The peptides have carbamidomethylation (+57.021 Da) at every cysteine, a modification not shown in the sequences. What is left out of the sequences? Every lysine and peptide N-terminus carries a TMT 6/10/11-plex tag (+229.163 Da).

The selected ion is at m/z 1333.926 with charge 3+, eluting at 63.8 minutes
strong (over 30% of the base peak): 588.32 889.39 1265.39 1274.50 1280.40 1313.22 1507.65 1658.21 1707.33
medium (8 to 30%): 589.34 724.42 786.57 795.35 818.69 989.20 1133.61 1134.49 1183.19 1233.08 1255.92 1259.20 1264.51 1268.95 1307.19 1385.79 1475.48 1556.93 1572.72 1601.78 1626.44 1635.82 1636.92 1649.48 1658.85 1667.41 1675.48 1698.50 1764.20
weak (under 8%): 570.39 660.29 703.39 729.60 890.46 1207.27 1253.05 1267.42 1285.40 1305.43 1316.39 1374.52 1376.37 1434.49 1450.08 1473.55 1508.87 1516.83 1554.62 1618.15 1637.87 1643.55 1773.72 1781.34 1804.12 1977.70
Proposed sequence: M(ox)LPHAPGVQM(ox)QAIPEDAVHEDS(ph)GDEDGEDPDK
P(correct): 98%
Could also be: nothing close
Modifications: oxidation on M1, oxidation on M10 and phosphorylation on S22; Elemental formula: C158[13C]8H258N41[15N]2O65PS2; Calculated mass: 3998.7593 Da; Backbone bonds with an ion: 12 of 31; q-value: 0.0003; Organism: Homo sapiens; Precursor neutral mass: 3998.756 Da
Fragment matches:
570.39: y3-H2O
588.32: y3
589.34: y3+i
703.39: y4
724.42: b4
795.35: b5
818.69: b13(2+)
889.39: y6
890.46: y6+i
989.20: b16(2+)
1133.61: y8 or b19-H2O(2+)
1134.49: y18(2+)
1183.19: y19(2+)
1207.27: b20(2+)
1255.92: b21-H2O(2+) or b21-NH3(2+)
1264.51: b21(2+)
1305.43: y10
1374.52: y11-H3PO4
1450.08: b25-H3PO4(2+)
1507.65: b26-H3PO4(2+)
1635.82: b13
1636.92: b13+i
1649.48: b28(2+)
1658.21: y29-H3PO4(2+) or b29-H3PO4(2+)
1707.33: y29(2+)
1764.20: b31-H3PO4(2+)

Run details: Organism of origin: Homo sapiens. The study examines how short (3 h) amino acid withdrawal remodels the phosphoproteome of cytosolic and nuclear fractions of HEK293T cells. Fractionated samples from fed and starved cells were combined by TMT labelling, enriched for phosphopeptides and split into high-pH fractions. Sample conditions: strain: HEK293T; material: cells; extract: phosphopeptide enrichment (Fe-NTA); fraction: 5. The sample was digested using trypsin. Peptides were fragmented with CID and the spectra were recorded on Orbitrap Fusion Lumos. Fragment tolerance: 0.5 m/z.